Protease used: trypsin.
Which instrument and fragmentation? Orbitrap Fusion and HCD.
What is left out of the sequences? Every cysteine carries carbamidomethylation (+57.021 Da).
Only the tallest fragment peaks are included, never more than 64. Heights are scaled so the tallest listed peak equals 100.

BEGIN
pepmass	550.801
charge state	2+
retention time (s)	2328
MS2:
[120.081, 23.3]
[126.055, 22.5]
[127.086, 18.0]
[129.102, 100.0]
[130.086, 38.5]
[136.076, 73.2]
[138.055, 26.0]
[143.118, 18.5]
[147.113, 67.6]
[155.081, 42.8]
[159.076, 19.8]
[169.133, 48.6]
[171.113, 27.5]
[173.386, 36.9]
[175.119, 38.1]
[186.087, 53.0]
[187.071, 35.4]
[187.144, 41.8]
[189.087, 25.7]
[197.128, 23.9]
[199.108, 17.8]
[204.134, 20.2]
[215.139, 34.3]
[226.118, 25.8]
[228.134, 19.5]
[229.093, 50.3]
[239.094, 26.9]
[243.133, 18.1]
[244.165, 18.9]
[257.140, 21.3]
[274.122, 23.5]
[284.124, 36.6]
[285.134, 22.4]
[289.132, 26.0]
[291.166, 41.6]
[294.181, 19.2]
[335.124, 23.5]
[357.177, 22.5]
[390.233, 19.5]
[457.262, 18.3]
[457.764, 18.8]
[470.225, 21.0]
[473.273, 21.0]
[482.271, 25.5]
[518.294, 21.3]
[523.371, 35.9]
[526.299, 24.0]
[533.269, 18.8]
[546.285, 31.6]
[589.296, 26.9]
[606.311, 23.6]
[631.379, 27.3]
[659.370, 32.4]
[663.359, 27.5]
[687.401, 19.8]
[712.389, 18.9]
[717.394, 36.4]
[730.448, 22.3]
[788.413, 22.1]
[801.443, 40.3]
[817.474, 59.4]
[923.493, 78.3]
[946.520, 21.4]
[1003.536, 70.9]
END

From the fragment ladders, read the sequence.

The neutral mass calculated from the precursor m/z 550.801 and charge 2+ is 1099.587 Da.

Series: y; read from: C-terminus; start: water plus a proton (19.018):
y1 147.113: +128.095 = K
y2 204.134: +57.021 = G
y3 291.166: +87.032 = S
y4 390.233: +99.067 = V
y5 518.294: +128.061 = Q
y6 631.379: +113.085 = L/I
y7 730.448: +99.069 = V
y8 817.474: +87.026 = S
y9 946.520: +129.046 = E
y10 1003.536: +57.016 = G
Last y ion to whole peptide (MH+): 97.06 = P

b series, N-terminal end first, starting from the mass of a proton (1.007):
b2 155.081: +154.074 = tentatively G + P, order unknown
b3 284.124: +129.043 = E
b5 470.225: +186.101 = tentatively S + V, order unknown

The peptide in the match is PGESVIQVSGK, at 1099.587 Da by calculation. Note that the steps do not separate L from I.

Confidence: secure
Labelled peaks: y1-H2O 129.102, y10 1003.536, y1 147.113, y8 817.474, b2 155.081, y3 291.166, y1-NH3 130.086, b3 284.124, y6 631.379, y7 730.448, y9 946.520, y5 518.294, b5 470.225, y2 204.134, y4 390.233, a2 127.086